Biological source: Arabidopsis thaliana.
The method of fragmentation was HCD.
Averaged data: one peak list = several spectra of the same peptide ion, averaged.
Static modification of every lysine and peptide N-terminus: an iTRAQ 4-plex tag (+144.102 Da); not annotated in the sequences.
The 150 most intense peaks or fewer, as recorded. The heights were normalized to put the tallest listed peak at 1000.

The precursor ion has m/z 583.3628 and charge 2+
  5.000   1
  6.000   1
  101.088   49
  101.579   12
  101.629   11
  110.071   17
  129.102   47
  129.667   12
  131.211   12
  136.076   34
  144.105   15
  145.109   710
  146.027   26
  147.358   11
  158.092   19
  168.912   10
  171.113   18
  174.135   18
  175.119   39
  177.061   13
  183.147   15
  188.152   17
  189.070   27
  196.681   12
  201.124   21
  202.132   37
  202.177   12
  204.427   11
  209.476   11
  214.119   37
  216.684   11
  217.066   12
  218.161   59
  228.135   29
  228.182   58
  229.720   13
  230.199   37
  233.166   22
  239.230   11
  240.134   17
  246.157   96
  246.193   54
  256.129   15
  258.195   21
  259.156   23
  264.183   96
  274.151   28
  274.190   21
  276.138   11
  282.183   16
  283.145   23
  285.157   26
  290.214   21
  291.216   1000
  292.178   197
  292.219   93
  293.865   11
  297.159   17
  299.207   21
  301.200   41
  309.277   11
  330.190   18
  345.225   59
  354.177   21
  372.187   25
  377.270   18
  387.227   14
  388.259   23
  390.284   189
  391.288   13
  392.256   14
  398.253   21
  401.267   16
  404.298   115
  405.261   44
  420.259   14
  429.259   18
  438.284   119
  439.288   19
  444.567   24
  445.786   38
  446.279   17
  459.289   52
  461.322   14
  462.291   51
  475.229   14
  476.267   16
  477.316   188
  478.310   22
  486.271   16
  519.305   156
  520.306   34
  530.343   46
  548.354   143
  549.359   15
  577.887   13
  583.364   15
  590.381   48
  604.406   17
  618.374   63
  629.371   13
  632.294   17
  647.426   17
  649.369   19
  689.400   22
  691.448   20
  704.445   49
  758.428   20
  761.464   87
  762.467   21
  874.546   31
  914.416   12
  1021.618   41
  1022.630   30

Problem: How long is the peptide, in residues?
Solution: It contains 9 residues.

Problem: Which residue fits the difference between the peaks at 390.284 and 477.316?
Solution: The gap comes to 87.032. The residue that fits is serine (S), residue mass 87.032.

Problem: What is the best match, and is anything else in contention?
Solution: FLGGVASVK
Conf.: confident
Not ruled out: nothing close

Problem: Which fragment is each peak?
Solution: 145.109 [intact tag] | 171.113 [int(LG)] | 214.119 [int(GGV)] | 228.135 [int(LGG)] | 264.183 [a1] | 274.190 [y1-NH3] | 285.157 [int(GGVA)] | 291.216 [y1] | 292.178 [b1] | 292.219 [y1 iso1] | 377.270 [a2] | 390.284 [y2] | 391.288 [y2 iso1] | 405.261 [b2] | 477.316 [y3] | 519.305 [b4] | 520.306 [b4 iso1] | 530.343 [y4-H2O] | 548.354 [y4] | 549.359 [y4 iso1] | 583.364 [precursor 2+] | 590.381 [a5] | 618.374 [b5] | 647.426 [y5] | 704.445 [y6] | 758.428 [b7-H2O] | 761.464 [y7] | 762.467 [y7 iso1] | 874.546 [y8]

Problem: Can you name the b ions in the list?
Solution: b1, b2, b4 and b5.